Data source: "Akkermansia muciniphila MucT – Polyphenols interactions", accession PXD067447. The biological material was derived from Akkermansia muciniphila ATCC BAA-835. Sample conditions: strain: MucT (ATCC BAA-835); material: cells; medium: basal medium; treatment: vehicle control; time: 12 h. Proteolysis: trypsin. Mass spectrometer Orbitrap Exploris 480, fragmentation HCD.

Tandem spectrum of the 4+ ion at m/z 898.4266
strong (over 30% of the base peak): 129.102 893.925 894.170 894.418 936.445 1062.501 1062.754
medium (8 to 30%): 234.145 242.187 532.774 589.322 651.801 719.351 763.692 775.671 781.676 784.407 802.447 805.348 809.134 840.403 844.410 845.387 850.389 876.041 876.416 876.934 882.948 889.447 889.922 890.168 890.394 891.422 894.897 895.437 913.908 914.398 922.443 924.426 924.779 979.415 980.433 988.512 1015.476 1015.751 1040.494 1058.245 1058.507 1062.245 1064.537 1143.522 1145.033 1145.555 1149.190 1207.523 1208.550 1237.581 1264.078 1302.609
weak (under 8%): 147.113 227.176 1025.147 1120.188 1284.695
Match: SEQESRKDLNDGENSHSEATQALKDTMNQLSK - very likely
Modified residues: none
Elemental formula: C143H236N46O60S
Bonds covered: 9 of 31
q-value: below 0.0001
Precursor neutral mass: 3589.677 Da
Residues the ladder does not order: S1-D11, G12-H16, S17-Q21, D25-M27, N28-L30
Labelled peaks: 129.10 = y1-H2O, 147.11 = y1, 234.15 = y2, 532.77 = y9^2, 589.32 = y5, 651.80 = b11^2, 763.69 = y21^3, 781.68 = b21^3, 805.35 = b22^3, 882.95 = y16^2, 893.93 = p-H2O^4, 894.17 = p-NH3^4, 894.42 = p-NH3^4 isotope, 913.91 = b16^2, 936.45 = y8, 1064.54 = y9, 1145.03 = y21^2, 1207.52 = b22^2, 1264.08 = b23^2, 1302.61 = b11